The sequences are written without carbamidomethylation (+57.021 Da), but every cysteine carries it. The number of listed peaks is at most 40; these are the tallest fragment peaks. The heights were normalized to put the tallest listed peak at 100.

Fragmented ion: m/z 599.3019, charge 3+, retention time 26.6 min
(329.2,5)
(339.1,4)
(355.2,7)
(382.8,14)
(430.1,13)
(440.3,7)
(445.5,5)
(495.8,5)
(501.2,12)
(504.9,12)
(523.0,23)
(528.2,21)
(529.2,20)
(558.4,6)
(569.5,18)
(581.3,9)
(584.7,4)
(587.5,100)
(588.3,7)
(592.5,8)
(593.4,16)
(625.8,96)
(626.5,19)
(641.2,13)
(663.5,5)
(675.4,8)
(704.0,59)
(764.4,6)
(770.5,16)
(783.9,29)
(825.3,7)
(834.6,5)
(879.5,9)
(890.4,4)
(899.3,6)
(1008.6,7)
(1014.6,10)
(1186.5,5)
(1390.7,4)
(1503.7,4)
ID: QTCGVLEEDTAFGIKK
Estimated probability: 0.99
Chemical formula: C77H126N20O27S
Monoisotopic mass: 1794.8822 Da
Backbone bonds with an ion: 12 of 15
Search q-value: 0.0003
Species: Anaerotignum neopropionicum
Measured neutral mass: 1794.884 Da
Stretches of unproven order: G13-K16
Explained peaks: y7++ 382.8, b4-NH3+ 430.1, y8++ 440.3, y4+ 445.5, y9-H2O++ 495.8, y9++ 504.9, y14+++ 523.0, b5-H2O+ 528.2, b10-H2O++ 558.4, y10++ 569.5, y5+ 592.5, parent-H2O+++ 593.4, y11++ 625.8, b6-H2O+ 641.2, y6+ 663.5, y12++ 675.4, y13++ 704.0, y7+ 764.4, b7-H2O+ 770.5, y14++ 783.9, y15++ 834.6, y8+ 879.5, b8-H2O+ 899.3, y9+ 1008.6, b11-H2O+ 1186.5, b13-H2O+ 1390.7, b14-H2O+ 1503.7

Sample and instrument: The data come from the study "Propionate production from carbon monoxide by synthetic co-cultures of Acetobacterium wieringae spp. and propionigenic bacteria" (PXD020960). Species in the dataset: Acetobacterium wieringae and Anaerotignum neopropionicum DSM 3847. Sample conditions: strain: Acetobacterium wieringae strain JM + Anaerotignum neopropionicum DSM 3847; material: cell pellet; treatment: carbon monoxide with 20 mM acetate; medium: basal medium with 1 mM formate, 0.1 g/L yeast extract, 20 mM acetate, CO/N2/CO2 (50:30:20) headspace; time: day 4; extract: SDS lysate, in-gel trypsin digest; fraction: gel slice 1. The digesting enzyme was trypsin. Fragmentation by CID; spectra measured on LTQ Orbitrap. Low-resolution MS/MS; allow 0.5 m/z on fragment masses.